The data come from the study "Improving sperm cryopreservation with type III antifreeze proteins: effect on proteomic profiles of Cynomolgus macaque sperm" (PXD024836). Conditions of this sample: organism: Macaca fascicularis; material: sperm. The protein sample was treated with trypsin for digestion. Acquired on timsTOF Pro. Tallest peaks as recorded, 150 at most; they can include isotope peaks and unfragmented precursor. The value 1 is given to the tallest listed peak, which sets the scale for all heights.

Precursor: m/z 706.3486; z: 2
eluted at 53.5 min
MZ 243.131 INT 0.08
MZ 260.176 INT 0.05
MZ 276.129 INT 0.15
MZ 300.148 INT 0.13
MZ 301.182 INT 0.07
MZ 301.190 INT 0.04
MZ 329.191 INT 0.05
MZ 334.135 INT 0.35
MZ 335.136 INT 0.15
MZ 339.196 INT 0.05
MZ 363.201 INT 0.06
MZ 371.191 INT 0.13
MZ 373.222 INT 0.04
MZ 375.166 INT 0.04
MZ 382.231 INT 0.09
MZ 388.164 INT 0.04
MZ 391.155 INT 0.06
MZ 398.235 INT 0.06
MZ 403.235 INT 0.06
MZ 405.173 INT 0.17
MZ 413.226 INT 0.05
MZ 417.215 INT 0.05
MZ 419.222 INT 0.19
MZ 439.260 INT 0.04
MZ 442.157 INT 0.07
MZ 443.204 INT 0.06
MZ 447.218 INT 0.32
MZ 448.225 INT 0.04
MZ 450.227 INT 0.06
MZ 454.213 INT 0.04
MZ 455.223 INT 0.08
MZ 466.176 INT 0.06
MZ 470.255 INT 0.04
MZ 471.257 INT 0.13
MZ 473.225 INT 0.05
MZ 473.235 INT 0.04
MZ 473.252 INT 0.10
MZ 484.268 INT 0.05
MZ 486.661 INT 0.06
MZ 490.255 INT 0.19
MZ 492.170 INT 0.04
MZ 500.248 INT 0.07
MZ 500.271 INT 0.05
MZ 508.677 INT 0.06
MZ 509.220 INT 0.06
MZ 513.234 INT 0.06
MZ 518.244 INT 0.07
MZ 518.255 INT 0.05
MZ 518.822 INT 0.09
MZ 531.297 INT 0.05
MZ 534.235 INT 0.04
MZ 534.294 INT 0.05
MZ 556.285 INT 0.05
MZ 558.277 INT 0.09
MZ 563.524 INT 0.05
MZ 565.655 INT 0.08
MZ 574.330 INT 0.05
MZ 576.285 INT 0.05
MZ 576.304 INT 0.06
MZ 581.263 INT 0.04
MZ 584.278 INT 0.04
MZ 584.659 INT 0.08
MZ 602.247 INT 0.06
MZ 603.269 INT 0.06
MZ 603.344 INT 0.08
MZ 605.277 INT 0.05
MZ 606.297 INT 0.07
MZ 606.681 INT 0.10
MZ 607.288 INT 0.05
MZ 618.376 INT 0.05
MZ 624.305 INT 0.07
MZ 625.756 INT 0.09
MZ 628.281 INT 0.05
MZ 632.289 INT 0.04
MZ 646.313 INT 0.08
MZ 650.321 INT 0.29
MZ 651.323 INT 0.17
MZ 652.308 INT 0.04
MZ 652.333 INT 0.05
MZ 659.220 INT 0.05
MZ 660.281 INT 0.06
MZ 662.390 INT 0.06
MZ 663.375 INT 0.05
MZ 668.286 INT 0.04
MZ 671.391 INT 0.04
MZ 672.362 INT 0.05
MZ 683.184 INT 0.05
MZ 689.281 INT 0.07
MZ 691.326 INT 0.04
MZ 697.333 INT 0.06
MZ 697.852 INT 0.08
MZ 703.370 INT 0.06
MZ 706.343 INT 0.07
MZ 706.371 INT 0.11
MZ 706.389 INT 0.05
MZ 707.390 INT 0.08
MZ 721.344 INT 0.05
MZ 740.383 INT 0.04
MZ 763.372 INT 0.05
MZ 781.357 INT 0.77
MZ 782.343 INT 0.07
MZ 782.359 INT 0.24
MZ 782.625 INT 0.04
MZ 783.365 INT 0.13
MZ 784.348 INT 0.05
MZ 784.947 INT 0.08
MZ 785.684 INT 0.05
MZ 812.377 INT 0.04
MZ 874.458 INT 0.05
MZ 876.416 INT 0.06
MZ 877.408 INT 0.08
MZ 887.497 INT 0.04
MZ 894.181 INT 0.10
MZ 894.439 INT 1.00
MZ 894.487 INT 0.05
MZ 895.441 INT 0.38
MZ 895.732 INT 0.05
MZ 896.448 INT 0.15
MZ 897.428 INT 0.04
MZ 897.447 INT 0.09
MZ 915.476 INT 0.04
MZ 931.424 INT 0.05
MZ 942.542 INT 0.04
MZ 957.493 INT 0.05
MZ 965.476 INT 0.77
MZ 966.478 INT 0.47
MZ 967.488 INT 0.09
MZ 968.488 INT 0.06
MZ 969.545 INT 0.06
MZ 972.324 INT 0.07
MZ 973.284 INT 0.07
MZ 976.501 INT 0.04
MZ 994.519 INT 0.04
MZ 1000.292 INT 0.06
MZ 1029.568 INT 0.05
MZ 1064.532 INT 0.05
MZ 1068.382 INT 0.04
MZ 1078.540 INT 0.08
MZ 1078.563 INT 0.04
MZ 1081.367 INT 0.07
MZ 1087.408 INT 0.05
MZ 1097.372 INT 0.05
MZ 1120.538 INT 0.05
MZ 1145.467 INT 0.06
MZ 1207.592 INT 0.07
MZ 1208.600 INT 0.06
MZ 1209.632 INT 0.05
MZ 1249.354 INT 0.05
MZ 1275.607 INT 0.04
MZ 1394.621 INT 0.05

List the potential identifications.
FGELALMYNTPR
Confidence in the match: 99%
Other contenders: none close

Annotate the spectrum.
y(5) = 650.32; y(6) = 781.36; y(7) = 894.44; y(8) = 965.48; y(9) = 1078.56; y(10) = 1207.59; b(3) = 334.14; b(4) = 447.22; b(5) = 518.26; y(7)-NH3 = 877.41; y(11)-NH3++ = 624.31; b(5)-H2O = 500.25; a(4) = 419.22; precursor++ = 706.34; internal-GELA = 371.19; b(3) isotope = 335.14; b(4) isotope = 448.23; y(5) isotope = 651.32; y(5) 2nd isotope = 652.33; y(6) isotope = 782.36; y(6) 2nd isotope = 783.37; y(7) isotope = 895.44; y(7) 2nd isotope = 896.45; y(7) 3rd isotope = 897.45; y(8) isotope = 966.48; y(8) 2nd isotope = 967.49; y(8) 3rd isotope = 968.49; y(10) isotope = 1208.60